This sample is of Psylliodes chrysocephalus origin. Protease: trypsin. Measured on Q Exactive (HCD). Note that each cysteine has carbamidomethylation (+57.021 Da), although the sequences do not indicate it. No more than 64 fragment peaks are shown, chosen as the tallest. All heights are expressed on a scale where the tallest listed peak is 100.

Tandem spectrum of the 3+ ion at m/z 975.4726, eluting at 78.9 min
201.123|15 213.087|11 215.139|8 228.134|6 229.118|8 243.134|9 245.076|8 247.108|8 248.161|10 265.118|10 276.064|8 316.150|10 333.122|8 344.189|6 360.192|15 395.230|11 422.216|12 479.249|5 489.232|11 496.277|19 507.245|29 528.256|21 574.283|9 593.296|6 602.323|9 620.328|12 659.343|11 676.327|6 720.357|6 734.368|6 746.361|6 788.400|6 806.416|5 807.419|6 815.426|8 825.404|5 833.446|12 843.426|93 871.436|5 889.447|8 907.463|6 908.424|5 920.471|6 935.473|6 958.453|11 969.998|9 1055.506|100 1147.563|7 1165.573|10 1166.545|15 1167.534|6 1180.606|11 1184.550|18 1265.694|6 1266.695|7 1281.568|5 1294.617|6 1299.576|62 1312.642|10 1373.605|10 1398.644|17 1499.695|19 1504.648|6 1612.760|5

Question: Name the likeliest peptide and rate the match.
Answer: YTIEIGGVSSTGFLTVDEPDPSYTFTK (99%)

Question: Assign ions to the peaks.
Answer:
| m/z | ion |
|---|---|
| 201.123 | internal TV |
| 213.087 | internal PD |
| 215.139 | internal TI |
| 228.134 | internal IGG |
| 243.134 | internal IE |
| 245.076 | internal DE |
| 247.108 | b2-H2O+ |
| 248.161 | y2+ |
| 265.118 | b2+ |
| 316.150 | internal TVD |
| 360.192 | b3-H2O+ |
| 395.230 | y3+ |
| 422.216 | y7++ |
| 479.249 | y4-NH3+ |
| 489.232 | b4-H2O+ |
| 496.277 | y4+ |
| 507.245 | b4+ |
| 528.256 | y9++ |
| 602.323 | b5-H2O+ |
| 620.328 | b5+ |
| 659.343 | y5+ |
| 734.368 | b7+ |
| 815.426 | b8-H2O+ |
| 833.446 | b8+ |
| 843.426 | y7+ |
| 920.471 | b9+ |
| 958.453 | y8+ |
| 1055.506 | y9+ |
| 1147.563 | b12-H2O+ |
| 1165.573 | b12+ |
| 1166.545 | y10-H2O+ |
| 1184.550 | y10+ |
| 1281.568 | y11-H2O+ |
| 1299.576 | y11+ |
| 1312.642 | b13+ |
| 1398.644 | y12+ |
| 1499.695 | y13+ |

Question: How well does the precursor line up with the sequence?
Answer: The theoretical m/z is 975.4744, which gives an error of -1.9 ppm.

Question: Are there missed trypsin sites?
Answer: It has none.